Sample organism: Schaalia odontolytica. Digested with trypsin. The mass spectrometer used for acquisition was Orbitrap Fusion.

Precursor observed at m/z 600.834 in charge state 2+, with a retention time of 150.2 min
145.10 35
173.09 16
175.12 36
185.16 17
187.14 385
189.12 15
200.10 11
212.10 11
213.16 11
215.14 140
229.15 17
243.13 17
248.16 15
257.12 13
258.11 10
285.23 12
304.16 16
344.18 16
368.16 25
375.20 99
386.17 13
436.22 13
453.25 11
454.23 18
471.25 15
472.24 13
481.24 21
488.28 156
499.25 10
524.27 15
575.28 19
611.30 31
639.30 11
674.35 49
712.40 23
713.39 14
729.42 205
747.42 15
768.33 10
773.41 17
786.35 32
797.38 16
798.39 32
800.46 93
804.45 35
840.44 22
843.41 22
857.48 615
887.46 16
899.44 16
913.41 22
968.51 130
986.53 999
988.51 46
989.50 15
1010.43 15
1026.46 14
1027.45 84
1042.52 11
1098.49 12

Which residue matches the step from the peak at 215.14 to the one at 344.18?
It works out to 129.04, which fits glutamate (E) (residue mass 129.04).

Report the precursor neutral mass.
Applying (m/z − 1.00728) × 2 yields 1199.653 Da.

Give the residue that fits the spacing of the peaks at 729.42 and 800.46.
The separation is 71.04, consistent with alanine (A) at residue mass 71.04.

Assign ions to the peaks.
y1 175.12, y2 304.16, y3 375.20, y4 488.28, y6 729.42, y7 800.46, y8 857.48, y9 986.53, b2 215.14, b3 344.18, b5 472.24, b7 713.39, y4-NH3 471.25, y6-NH3 712.40, y9-H2O 968.51, b5-H2O 454.23, a2 187.14, int. AQ 200.10, int. LE 243.13, int. GAQ 257.12, int. EGA 258.11, int. EGAQ 386.17

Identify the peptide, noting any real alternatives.
TLEGAQIIAER
Probability correct: 99%
Runners-up: none

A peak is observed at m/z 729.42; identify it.
m/z 729.42 represents y6, namely the last 6 residues (QIIAER), charge 1+.

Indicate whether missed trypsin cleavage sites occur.
None were missed.